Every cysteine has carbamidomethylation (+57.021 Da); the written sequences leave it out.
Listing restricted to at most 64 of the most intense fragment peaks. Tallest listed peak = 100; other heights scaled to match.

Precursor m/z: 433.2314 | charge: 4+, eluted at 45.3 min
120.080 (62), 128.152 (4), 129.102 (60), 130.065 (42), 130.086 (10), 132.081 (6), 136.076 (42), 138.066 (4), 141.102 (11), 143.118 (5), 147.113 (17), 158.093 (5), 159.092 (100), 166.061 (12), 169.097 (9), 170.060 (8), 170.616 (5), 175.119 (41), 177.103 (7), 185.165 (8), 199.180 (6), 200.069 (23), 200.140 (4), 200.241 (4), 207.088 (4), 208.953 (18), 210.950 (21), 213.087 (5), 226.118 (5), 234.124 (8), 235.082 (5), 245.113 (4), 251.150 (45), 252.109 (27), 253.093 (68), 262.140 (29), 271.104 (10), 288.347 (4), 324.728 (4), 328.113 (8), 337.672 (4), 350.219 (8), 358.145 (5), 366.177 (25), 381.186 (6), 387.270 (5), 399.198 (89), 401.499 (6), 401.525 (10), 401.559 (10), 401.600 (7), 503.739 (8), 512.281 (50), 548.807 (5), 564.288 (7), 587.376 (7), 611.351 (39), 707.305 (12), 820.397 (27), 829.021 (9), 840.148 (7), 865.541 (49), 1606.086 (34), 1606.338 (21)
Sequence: HNKPDDLWIVIHDK
Reliability: 99%
Mods: none
Theoretical neutral mass: 1728.8948 Da
Precursor error: +1.0 ppm
Intensity explained: 43%
Precursor neutral mass: 1728.896 Da
Explained peaks:
129.10,y1-H2O
130.09,y1-NH3
147.11,y1
159.09,immonium W
235.08,b2-NH3
245.11,y2-NH3
252.11,b2
262.14,y2
328.11,internal PDD
350.22,internal VIH
366.18,internal IHD
381.19,y3-H2O
399.20,y3
503.74,b8++
512.28,y4
611.35,y5
707.31,b6
820.40,b7

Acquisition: The sample material stems from Schistosoma mansoni. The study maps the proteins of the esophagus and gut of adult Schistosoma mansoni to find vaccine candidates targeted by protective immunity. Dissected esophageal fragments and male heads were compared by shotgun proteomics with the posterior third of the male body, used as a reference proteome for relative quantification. The sample: material: esophageal fragment; time: adult, 45 days after mouse infection. Proteolysis was carried out with trypsin.